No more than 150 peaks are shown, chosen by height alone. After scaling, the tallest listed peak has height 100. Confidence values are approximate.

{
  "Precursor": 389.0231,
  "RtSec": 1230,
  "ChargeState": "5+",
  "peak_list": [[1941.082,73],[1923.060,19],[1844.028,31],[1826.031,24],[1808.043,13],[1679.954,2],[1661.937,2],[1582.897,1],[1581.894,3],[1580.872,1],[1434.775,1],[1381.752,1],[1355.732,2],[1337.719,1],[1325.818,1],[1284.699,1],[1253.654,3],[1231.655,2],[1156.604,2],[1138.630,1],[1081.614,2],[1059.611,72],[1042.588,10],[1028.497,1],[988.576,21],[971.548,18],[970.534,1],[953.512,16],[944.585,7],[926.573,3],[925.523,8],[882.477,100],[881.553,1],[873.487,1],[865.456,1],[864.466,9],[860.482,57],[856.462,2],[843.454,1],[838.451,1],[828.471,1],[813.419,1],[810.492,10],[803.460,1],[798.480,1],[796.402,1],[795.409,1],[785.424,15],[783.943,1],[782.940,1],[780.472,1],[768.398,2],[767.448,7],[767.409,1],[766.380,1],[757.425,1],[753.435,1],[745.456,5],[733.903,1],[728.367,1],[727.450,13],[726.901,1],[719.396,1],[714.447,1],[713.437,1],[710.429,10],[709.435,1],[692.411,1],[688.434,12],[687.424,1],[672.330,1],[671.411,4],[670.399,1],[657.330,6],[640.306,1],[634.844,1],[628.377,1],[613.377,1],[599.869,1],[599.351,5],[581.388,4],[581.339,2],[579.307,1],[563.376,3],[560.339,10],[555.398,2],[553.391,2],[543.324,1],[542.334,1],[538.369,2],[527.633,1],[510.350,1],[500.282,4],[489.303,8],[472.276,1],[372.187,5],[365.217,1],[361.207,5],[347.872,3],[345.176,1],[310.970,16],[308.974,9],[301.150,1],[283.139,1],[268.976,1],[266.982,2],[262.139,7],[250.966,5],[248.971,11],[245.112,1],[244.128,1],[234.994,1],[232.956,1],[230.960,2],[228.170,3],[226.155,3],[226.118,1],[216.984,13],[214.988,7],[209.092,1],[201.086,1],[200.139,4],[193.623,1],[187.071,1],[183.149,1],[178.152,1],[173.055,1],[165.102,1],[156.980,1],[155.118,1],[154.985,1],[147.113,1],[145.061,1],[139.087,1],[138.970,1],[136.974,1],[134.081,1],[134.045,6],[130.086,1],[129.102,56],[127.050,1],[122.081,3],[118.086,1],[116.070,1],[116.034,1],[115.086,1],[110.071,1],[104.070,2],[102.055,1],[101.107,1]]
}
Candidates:
* PKRKAEGDAKGDKAKVKD [99%]
Modifications: none | Formula: C82H145N27O27 | Calculated mass: 1940.0803 Da | Precursor error: -0.6 ppm | Cleavages seen: 16 of 17 | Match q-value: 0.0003 | Residues the ladder does not order: R3-K4
Marked peaks: 101.107 (immonium K), 102.055 (immonium E), 116.034 (y1-H2O), 134.045 (y1), 145.061 (internal GD-CO), 173.055 (internal GD), 187.071 (internal EG), 200.139 (internal KA), 201.086 (internal AE), 226.155 (b2), 228.170 (internal KV), 244.128 (y2-H2O), 245.112 (y2-NH3), 262.139 (y2), 301.150 (internal KGD), 361.207 (y3), 372.187 (internal GDAK), 472.276 (y4-NH3), 489.303 (y4), 510.350 (b4), 527.633 (b15+++), 542.334 (y5-H2O), 553.391 (a5), 560.339 (y5), 563.376 (b5-H2O), 579.307 (y11-NH3++), 581.388 (b5), 671.411 (y6-NH3), 688.434 (y6), 710.429 (b6), 726.901 (b14++), 767.448 (b7), 803.460 (y7), 843.454 (y8-NH3), 860.482 (y8), 864.466 (b8-H2O), 865.456 (b8-NH3), 882.477 (b8), 925.523 (a9), 953.512 (b9), 971.548 (y9-NH3), 988.576 (y9), 1042.588 (y10-NH3), 1059.611 (y10), 1081.614 (b10), 1138.630 (b11), 1231.655 (y12), 1253.654 (b12), 1381.752 (b13), 1434.775 (b14-H2O), 1580.872 (b15), 1661.937 (b16-H2O), 1679.954 (b16), 1808.043 (b17), 1826.031 (y17-H2O), 1844.028 (y17), 1941.082 (parent)

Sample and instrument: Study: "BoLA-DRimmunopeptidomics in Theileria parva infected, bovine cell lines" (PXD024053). Sample origin: Bos taurus. The experiment did not involve protease digestion of the sample.